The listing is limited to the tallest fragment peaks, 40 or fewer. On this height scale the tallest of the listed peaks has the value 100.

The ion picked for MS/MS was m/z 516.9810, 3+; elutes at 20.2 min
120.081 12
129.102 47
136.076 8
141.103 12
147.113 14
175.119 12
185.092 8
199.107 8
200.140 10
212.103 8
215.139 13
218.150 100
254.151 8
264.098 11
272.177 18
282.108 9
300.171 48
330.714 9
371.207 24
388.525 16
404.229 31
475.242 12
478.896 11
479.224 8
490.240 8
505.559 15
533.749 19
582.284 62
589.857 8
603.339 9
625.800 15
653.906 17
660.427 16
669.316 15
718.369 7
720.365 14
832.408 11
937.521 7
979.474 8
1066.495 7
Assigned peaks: 175.12 y1; 660.43 y5; 330.71 y5²⁺; 937.52 y7; 589.86 y9²⁺; 653.91 y10²⁺; 200.14 y3-NH3²⁺; 215.14 a2; 120.08 immonium F; 136.08 immonium Y
Putative IDs:
#1 LEKIKYNPFLKR | 90%
PTMs: none | Calculated monoisotopic mass: 1547.9188 Da | Explained intensity: 16% | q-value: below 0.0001 | Species: Akkermansia muciniphila | Neutral mass: 1547.921 Da | Order taken from the database: L1-E2, I4-K5, Y6-N7, P8-K11

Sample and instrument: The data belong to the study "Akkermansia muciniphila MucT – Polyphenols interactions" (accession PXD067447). The sample under study is from Akkermansia muciniphila ATCC BAA-835. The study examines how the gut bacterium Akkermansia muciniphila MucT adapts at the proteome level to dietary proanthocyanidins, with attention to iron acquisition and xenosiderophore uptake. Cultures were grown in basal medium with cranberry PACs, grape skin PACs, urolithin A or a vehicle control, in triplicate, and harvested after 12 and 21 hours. Experimental condition: strain: MucT (ATCC BAA-835); material: cells; medium: basal medium; treatment: vehicle control; time: 21 h. Enzyme: trypsin. Fragmentation was carried out by HCD, with Orbitrap Exploris 480 as the instrument.